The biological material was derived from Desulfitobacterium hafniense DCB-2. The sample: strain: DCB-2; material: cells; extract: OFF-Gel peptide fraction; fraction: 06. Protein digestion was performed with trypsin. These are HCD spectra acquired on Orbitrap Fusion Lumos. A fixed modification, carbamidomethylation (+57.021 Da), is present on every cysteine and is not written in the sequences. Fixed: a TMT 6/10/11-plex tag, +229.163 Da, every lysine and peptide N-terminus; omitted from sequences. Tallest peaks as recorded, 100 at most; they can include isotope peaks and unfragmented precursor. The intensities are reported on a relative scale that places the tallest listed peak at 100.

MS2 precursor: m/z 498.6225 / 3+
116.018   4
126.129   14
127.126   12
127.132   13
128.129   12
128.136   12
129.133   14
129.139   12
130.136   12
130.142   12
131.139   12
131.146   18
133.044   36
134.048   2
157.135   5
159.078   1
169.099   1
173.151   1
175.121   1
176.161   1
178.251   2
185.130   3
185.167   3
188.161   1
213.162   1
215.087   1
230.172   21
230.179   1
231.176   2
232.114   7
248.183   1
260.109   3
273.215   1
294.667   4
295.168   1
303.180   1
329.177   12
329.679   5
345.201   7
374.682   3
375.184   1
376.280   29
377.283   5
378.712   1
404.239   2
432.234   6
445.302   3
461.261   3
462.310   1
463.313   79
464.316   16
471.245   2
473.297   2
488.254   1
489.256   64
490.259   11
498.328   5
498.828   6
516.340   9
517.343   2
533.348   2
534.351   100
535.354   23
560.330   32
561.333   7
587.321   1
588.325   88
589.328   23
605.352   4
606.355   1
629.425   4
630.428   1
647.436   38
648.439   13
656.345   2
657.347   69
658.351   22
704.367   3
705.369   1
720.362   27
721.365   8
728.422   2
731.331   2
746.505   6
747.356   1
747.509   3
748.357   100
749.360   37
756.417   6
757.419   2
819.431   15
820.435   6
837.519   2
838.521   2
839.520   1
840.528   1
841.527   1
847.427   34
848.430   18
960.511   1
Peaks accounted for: 126.129 reporter ion, 127.126 reporter ion, 127.132 reporter ion, 128.129 reporter ion, 128.136 reporter ion, 129.133 reporter ion, 129.139 reporter ion, 130.136 reporter ion, 130.142 reporter ion, 131.139 reporter ion, 131.146 reporter ion, 133.044 immonium C(cam), 134.048 immonium C(cam) M+1, 157.135 int LA-CO, 159.078 int AS, 185.130 int LA, 185.167 int VL-CO, 213.162 int VL, 230.172 whole tag, 231.176 whole tag M+1, 232.114 int VC-CO, 260.109 int VC, 345.201 b1+, 376.280 y1+, 377.283 y1+ M+1, 404.239 a2+, 432.234 b2+, 445.302 y2-H2O+, 461.261 a3+, 463.313 y2+, 464.316 y2+ M+1, 471.245 b3-H2O+, 489.256 b3+, 490.259 b3+ M+1, 516.340 y3-H2O+, 517.343 y3-H2O+ M+1, 534.351 y3+, 535.354 y3+ M+1, 560.330 a4+, 561.333 a4+ M+1, 588.325 b4+, 589.328 b4+ M+1, 629.425 y4-H2O+, 630.428 y4-H2O+ M+1, 647.436 y4+, 648.439 y4+ M+1, 720.362 a5+, 721.365 a5+ M+1, 746.505 y5+, 747.509 y5+ M+1, 748.357 b5+, 749.360 b5+ M+1, 819.431 a6+, 820.435 a6+ M+1, 847.427 b6+, 848.430 b6+ M+1, 960.511 b7+
Potential peptides:
- DSGVCVLASK, 0.99
Modified residues: only the fixed ones
Elemental formula: C58[13C]8H114N14[15N]2O20S
Precursor error: +8.8 ppm
Share of listed intensity explained: 85%
Cleavages seen: 9 of 9
Protein: DNA-directed RNA polymerase subunit beta (rpoB, B8G1V8)
Precursor neutral mass: 1492.846 Da
Order not fixed by the main ion series: none